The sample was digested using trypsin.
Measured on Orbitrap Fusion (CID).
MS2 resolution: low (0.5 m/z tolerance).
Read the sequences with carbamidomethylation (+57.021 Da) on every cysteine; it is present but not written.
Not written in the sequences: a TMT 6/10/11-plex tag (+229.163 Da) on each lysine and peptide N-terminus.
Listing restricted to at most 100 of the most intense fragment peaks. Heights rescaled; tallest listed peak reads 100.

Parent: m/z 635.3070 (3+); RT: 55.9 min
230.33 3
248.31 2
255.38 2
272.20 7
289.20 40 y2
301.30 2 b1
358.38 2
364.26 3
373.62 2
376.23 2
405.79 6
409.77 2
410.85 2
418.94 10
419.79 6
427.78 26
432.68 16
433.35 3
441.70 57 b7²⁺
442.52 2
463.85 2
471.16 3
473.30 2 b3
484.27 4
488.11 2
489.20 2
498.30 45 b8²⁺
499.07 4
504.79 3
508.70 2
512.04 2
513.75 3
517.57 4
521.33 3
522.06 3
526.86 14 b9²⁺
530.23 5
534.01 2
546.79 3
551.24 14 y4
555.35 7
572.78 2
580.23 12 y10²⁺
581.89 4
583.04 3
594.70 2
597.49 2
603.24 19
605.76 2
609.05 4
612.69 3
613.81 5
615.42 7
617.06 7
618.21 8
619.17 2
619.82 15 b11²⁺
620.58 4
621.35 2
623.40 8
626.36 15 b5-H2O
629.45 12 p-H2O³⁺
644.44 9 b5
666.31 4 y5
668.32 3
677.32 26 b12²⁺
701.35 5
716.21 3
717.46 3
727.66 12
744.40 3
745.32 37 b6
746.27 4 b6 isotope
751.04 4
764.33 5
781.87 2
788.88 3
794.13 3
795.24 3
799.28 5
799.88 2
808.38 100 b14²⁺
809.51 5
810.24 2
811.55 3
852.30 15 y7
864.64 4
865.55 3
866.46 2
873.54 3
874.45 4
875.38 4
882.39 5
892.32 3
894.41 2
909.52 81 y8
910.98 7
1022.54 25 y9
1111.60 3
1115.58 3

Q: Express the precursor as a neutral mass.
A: 1902.899 Da = 3 × (m/z − 1.00728).

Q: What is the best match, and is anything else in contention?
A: ATAGNTHLGGEDFDNR (99%)

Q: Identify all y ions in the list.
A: y2, y4, y5, y7, y8, y9 and y10.